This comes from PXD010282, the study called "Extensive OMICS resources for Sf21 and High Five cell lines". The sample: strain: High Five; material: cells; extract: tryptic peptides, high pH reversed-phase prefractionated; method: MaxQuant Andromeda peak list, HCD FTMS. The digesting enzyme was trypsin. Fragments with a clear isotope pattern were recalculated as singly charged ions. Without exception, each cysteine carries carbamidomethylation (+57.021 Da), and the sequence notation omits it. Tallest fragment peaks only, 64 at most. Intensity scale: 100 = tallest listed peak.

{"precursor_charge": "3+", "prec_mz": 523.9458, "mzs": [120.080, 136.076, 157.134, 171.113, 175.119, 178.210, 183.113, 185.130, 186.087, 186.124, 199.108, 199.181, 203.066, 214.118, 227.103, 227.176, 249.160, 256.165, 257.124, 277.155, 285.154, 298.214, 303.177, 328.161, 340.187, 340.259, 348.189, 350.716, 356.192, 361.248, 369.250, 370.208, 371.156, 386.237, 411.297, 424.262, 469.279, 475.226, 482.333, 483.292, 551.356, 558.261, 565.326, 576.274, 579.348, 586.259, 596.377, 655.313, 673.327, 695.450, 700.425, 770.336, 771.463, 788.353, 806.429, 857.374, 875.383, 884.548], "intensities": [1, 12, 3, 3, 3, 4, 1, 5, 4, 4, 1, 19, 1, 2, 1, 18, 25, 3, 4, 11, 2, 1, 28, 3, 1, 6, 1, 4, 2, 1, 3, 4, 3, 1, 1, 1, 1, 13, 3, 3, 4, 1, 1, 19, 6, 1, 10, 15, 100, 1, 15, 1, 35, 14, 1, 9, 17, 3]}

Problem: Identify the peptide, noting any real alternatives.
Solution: LLLAANVSDPTGDQR
Confidence: secure

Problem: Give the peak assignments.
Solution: 175.119 y(1) | 303.177 y(2) | 475.226 y(4) | 576.274 y(5) | 673.327 y(6) | 788.353 y(7) | 875.383 y(8) | 227.176 b(2) | 340.259 b(3) | 411.297 b(4) | 482.333 b(5) | 596.377 b(6) | 695.450 b(7) | 558.261 y(5)-H2O | 655.313 y(6)-H2O | 328.161 y(6)-H2O^2 | 770.336 y(7)-H2O | 857.374 y(8)-H2O | 579.348 b(6)-NH3 | 199.181 a(2) | 157.134 int LA-CO | 171.113 int PT-CO | 185.130 int LA | 186.087 int AN | 186.124 int NV-CO | 199.108 int PT | 203.066 int SD | 214.118 int NV | 256.165 int LAA | 257.124 int AAN | 285.154 int ANV | 298.214 int LLA | 356.192 int AANV | 369.250 int LLAA | 370.208 int LAAN | 371.156 int DPTG